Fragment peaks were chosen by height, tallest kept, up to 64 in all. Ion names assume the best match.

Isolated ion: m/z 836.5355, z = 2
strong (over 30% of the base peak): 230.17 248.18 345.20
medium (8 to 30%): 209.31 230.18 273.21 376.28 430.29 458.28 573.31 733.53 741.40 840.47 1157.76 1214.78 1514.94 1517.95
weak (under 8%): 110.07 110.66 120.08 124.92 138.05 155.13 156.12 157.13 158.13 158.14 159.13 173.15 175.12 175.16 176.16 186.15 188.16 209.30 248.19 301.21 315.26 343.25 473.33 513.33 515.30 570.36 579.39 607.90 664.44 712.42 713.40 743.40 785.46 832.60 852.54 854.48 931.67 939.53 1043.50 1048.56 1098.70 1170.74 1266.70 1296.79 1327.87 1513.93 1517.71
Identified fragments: 376.28 (y1), 733.53 (y2), 832.60 (y3), 931.67 (y4), 1157.76 (y6), 579.39 (y6^2+), 1214.78 (y7), 607.90 (y7^2+), 1327.87 (y8), 664.44 (y8^2+), 345.20 (b1), 458.28 (b2), 515.30 (b3), 741.40 (b5), 840.47 (b6), 939.53 (b7), 1296.79 (b8), 430.29 (a2), 713.40 (a5), 230.17 (whole tag)
Likeliest peptide: [TMT6plex]-DIGPEVVK[TMT6plex]K[TMT6plex] 99%
Mods: a TMT 6/10/11-plex tag on the N-terminus, a TMT 6/10/11-plex tag on K8 and a TMT 6/10/11-plex tag on K9; Molecular formula: C68[13C]12H137N14[15N]3O20; Error: +1.5 ppm; Share of listed intensity explained: 53%; Cleavages seen: 7 of 8; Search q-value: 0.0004; Residues whose order the peaks leave open: P4-E5

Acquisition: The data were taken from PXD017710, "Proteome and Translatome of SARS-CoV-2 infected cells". The sample under study is from Homo sapiens. Recorded for this sample: run type: fraction series; material: cells; fraction: 5. Digested with trypsin. Recorded with HCD fragmentation (instrument: Q Exactive HF).